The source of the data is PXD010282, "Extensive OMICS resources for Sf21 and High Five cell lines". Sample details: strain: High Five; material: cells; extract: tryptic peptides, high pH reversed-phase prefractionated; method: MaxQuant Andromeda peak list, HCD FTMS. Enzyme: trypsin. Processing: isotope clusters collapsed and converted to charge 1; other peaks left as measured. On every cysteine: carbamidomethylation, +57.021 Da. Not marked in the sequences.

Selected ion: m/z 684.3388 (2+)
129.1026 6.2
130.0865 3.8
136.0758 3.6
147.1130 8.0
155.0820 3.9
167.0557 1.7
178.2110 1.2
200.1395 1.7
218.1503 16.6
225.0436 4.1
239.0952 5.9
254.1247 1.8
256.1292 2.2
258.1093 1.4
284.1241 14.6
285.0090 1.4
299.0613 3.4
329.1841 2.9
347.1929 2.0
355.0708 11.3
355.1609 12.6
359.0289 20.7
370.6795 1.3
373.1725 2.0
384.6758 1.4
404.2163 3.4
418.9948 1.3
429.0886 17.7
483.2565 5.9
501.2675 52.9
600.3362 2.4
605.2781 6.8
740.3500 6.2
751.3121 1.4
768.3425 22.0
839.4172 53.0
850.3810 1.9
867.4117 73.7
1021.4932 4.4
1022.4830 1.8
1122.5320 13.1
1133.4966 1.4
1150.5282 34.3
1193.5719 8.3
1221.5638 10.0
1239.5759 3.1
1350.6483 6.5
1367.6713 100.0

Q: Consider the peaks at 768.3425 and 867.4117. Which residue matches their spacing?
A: Spacing 99.0692 -> valine (V), residue mass 99.0684.

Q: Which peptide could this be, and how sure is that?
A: NRGNYYVPGEAK
P(correct): 0.99

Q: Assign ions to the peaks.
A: 1367.67 p | 867.41 b7 | 839.42 a7 | 501.27 y5 | 1150.53 b10 | 768.34 b6 | 218.15 y2 | 284.12 int(PGE) | 1122.53 a10 | 355.16 int(PGEA) | 1221.56 b11 | 1193.57 a11 | 147.11 y1 | 605.28 b5 | 129.10 y1-H2O | 740.35 a6 | 483.26 y5-H2O | 1021.49 b9 | 155.08 int(PG) | 130.09 y1-NH3 | 136.08 imm(Y) | 404.22 y4 | 329.18 y3-H2O | 600.34 y6 | 347.19 y3 | 850.38 b7-NH3 | 254.12 b2-NH3 | 200.14 y2-H2O | 258.11 int(GEA) | 384.68 b6++ | 1133.50 b10-NH3 | 751.31 b6-NH3

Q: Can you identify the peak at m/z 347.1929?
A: m/z 347.1929 is y3: the last 3 residues (EAK), charge 1+.